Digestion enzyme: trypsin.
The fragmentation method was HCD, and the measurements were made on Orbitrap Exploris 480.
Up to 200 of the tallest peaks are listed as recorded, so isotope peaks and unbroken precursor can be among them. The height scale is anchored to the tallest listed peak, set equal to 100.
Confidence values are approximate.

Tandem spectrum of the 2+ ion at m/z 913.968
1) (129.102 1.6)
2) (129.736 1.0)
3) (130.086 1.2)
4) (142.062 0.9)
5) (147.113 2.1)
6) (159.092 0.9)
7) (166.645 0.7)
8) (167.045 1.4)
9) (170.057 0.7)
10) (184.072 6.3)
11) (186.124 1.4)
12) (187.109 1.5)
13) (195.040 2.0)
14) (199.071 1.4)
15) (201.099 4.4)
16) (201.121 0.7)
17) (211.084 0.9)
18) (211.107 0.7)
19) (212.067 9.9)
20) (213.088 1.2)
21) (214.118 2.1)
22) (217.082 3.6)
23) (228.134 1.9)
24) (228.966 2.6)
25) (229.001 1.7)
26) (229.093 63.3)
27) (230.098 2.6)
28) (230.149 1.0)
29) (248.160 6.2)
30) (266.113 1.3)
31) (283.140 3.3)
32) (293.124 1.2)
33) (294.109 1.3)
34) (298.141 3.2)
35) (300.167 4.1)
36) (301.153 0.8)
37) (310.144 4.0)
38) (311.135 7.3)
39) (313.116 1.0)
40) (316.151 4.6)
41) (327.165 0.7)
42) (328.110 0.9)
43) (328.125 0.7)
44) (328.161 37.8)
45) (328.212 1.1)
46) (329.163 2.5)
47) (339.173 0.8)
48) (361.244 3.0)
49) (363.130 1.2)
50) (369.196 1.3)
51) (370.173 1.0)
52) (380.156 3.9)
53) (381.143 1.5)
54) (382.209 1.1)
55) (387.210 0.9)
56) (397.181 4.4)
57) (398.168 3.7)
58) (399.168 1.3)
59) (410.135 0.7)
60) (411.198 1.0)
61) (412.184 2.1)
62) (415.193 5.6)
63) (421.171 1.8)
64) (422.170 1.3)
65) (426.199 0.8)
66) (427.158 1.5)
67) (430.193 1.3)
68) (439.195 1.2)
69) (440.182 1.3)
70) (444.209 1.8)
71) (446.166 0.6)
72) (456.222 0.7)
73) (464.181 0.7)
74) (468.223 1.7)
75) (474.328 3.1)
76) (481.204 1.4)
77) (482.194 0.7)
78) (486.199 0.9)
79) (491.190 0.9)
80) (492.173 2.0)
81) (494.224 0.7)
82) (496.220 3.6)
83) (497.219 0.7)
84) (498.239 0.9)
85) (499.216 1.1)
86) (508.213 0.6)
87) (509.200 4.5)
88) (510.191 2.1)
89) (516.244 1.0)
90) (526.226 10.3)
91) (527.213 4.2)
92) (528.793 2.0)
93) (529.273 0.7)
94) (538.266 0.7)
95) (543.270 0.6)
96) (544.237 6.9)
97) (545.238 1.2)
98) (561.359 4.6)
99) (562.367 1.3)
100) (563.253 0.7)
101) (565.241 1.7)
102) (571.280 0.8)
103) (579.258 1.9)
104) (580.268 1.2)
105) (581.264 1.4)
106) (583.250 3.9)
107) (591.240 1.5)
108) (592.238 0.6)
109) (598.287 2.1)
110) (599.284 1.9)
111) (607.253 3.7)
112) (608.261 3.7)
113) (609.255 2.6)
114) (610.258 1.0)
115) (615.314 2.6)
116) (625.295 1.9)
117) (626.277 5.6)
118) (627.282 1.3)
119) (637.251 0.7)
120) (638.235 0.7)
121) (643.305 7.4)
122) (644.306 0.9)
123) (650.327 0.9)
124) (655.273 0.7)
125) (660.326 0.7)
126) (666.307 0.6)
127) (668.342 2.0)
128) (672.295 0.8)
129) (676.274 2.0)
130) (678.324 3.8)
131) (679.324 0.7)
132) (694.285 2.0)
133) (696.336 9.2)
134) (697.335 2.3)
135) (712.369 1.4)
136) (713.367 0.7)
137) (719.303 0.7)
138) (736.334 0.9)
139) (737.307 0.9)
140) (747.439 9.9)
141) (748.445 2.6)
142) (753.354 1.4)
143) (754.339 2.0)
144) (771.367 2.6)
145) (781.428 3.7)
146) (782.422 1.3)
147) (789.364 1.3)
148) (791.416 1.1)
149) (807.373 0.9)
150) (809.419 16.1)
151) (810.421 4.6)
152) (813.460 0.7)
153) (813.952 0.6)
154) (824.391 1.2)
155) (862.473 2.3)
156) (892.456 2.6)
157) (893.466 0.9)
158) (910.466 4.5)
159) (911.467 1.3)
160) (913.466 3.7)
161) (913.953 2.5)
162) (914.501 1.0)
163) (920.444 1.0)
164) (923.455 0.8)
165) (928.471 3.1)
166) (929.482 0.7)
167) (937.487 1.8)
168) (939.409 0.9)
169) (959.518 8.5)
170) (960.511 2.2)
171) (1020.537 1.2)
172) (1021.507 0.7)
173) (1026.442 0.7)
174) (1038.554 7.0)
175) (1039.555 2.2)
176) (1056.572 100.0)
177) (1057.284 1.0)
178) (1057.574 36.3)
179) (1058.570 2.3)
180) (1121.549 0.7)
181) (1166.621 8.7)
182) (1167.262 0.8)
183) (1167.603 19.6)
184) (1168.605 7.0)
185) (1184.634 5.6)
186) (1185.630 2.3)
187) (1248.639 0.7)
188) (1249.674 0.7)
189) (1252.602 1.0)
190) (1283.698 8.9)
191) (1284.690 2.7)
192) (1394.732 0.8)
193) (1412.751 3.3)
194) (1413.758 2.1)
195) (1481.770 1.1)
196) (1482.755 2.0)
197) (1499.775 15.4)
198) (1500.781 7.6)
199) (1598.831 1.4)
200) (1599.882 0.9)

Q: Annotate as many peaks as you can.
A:
147.11 → y1 +K
248.16 → y2 +T
361.24 → y3 +I
474.33 → y4 +L
561.36 → y5 +S
747.44 → y6 +W
862.47 → y7 +D
959.52 → y8 +P
1056.57 → y9 +P
528.79 → y9++
1184.63 → y10 +Q
1283.70 → y11 +V
1412.75 → y12 +E
1499.78 → y13 +S
1598.83 → y14 +V
229.09 → b2 +NN
328.16 → b3 +V
415.19 → b4 +S
544.24 → b5 +E
643.31 → b6 +V
771.37 → b7 +Q
129.10 → y1-H2O
130.09 → y1-NH3
230.15 → y2-H2O
1038.55 → y9-H2O
1166.62 → y10-H2O
1167.60 → y10-NH3
1394.73 → y12-H2O
1481.77 → y13-H2O
1482.76 → y13-NH3
791.42 → y14-NH3++
211.08 → b2-H2O
212.07 → b2-NH3
311.14 → b3-NH3
397.18 → b4-H2O
398.17 → b4-NH3
526.23 → b5-H2O
527.21 → b5-NH3
625.30 → b6-H2O
626.28 → b6-NH3
753.35 → b7-H2O
754.34 → b7-NH3
201.10 → a2
300.17 → a3
516.24 → a5
615.31 → a6
186.12 → internal NV-CO
187.11 → internal VS
199.07 → internal SE-H2O
201.12 → internal SL
213.09 → internal PD
214.12 → internal NV
217.08 → internal SE
228.13 → internal VQ
283.14 → internal NVS-H2O
298.14 → internal VSE-H2O
301.15 → internal NVS
316.15 → internal VSE
399.17 → internal PDW
430.19 → internal NVSE
444.21 → internal SEVQ
486.20 → internal PDWS
496.22 → internal PPDW
583.25 → internal PPDWS
599.28 → internal PDWSL
696.34 → internal PPDWSL
712.37 → internal PDWSLI
159.09 → immonium W
230.10 → b2 iso1
329.16 → b3 iso1
497.22 → internal PPDW iso1
545.24 → b5 iso1
562.37 → y5 iso1
627.28 → b6-NH3 iso1
644.31 → b6 iso1
697.34 → internal PPDWSL iso1
713.37 → internal PDWSLI iso1
748.45 → y6 iso1
1039.56 → y9-H2O iso1
1057.57 → y9 iso1
1058.57 → y9 iso2
1168.61 → y10-NH3 iso1
1185.63 → y10 iso1
1413.76 → y12 iso1
1500.78 → y13 iso1

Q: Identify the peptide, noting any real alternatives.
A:
1. NNVSEVQPPDWSLITK (confident, 99%)

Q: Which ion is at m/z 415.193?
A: m/z 415.193 is identified as b4, representing the first 4 residues (NNVS), charge 1+.

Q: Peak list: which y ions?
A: y1, y2, y3, y4, y5, y6, y7, y8, y9, y10, y11, y12, y13 and y14.